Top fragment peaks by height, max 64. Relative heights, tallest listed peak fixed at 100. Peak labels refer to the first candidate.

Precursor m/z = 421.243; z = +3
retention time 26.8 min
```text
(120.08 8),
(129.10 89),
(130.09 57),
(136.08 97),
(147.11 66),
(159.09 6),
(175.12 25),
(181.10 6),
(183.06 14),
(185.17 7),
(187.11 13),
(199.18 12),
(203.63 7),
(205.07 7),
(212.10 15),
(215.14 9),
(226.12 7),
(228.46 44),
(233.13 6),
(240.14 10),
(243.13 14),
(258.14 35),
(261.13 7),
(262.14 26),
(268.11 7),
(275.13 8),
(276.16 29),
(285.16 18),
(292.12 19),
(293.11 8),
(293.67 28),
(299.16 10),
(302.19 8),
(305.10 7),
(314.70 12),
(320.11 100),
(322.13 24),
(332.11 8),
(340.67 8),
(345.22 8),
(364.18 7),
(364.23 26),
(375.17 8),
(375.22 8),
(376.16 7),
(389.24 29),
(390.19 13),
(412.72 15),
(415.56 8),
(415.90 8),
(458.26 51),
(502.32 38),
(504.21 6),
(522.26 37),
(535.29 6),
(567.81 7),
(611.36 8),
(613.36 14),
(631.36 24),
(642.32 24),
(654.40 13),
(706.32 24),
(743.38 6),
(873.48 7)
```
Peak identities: 147.11 y1 | 276.16 y2 | 389.24 y3 | 502.32 y4 | 129.10 b2++ | 873.48 b7 | 130.09 y1-NH3 | 258.14 y2-H2O | 743.38 b6-NH3 | 415.56 precursor-NH3+++ | 631.36 precursor++ | 375.17 int PNY | 504.21 int PNYE | 136.08 Y immonium
Top candidate: KKPNYELLEK
P(correct): 99%
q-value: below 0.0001 | Protein match: Cyclin-L1 (CCNL1, Q9UK58) | Organism: Homo sapiens | Neutral mass: 1260.707 Da | Order taken from the database: P3-E6

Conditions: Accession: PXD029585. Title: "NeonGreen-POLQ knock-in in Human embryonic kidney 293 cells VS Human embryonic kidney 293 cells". Taxonomy: Homo sapiens. Conditions of this sample: strain: HEK-293T; material: nuclear extract; extract: mNeonGreen-Trap immunoprecipitation. The proteins were cleaved with trypsin. Instrument and fragmentation method: Orbitrap Exploris 480, HCD.